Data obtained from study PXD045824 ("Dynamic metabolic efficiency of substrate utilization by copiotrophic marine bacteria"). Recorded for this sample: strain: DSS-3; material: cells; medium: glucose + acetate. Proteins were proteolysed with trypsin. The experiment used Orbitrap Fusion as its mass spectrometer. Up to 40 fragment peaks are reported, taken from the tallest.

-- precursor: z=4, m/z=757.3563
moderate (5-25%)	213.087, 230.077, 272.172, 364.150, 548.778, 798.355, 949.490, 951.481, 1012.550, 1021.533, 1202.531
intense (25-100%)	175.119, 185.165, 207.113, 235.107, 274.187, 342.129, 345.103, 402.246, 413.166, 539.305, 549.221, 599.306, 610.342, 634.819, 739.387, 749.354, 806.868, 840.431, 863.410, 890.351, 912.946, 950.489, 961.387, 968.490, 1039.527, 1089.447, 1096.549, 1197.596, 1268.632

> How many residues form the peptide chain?
The peptide is 29 residues long.

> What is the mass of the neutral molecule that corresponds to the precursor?
Mass (neutral) 3025.396 Da, computed as (m/z − 1.00728) × 4.

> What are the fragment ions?
175.12 y1 +R
274.19 y2 +V
402.25 y3 +Q
539.31 y4 +H
610.34 y5 +A
739.39 y6 +E
840.43 y7 +T
968.49 y8 +Q
1039.53 y9 +A
1096.55 y10 +G
548.78 y10^2
1197.60 y11 +T
599.31 y11^2
1268.63 y12 +A
634.82 y12^2
749.35 y14^2 +ND
806.87 y15^2 +D
863.41 y16^2 +L
912.95 y17^2 +V
235.11 b2 +YA
364.15 b3 +E
890.35 b8
961.39 b9 +A
1089.45 b11 +AG
1202.53 b12 +I
798.36 y15-17^2
207.11 a2
213.09 internal PD
230.08 internal DN
342.13 internal PDE
345.10 internal DND
413.17 internal PDEA

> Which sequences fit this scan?
- YAEANPDEAAGIVLDNDATGAQTEAHQVR [high]

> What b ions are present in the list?
b2, b3, b8, b9, b11 and b12.

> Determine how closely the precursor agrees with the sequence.
The calculated m/z equals 757.3576; accordingly, the error equals -1.7 ppm.